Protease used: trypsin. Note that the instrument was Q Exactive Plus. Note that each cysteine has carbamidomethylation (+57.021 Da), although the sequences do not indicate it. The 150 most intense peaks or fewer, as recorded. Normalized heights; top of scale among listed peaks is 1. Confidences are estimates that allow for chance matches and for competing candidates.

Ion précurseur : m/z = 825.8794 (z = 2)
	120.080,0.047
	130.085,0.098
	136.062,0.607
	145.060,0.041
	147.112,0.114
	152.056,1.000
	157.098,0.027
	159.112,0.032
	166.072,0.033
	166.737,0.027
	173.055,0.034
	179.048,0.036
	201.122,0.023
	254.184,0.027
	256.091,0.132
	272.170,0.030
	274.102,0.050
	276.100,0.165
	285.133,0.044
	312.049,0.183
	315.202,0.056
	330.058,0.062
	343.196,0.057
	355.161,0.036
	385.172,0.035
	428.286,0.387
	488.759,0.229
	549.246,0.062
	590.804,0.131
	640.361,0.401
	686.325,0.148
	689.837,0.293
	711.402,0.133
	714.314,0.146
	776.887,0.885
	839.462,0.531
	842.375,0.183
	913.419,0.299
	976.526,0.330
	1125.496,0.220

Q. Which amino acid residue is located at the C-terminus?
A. The residue is lysine (K).

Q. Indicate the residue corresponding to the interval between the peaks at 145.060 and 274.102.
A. Spacing 129.042 -> glutamate (E), residue mass 129.043.

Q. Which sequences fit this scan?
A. GSEVGFHGAAPDIS[Phospho]VK
Assignment confidence: firm, 99%

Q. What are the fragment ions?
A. precursor-H3PO4^2 at 776.89, y9-H3PO4 at 839.46, y6-H3PO4 at 640.36, y4-H3PO4 at 428.29, y10-H3PO4 at 976.53, b10 at 913.42, y10-H3PO4^2 at 488.76, b12 at 1125.50, b9 at 842.38, a7 at 686.33, b7 at 714.31, y7-H3PO4 at 711.40, b3-H2O at 256.09, y12-H3PO4^2 at 590.80, y1 at 147.11, y1-NH3 at 130.09, y3-H3PO4 at 315.20, b3 at 274.10, immonium F at 120.08, internal-FH at 285.13, b2 at 145.06, b4-H2O at 355.16, internal-VG at 157.10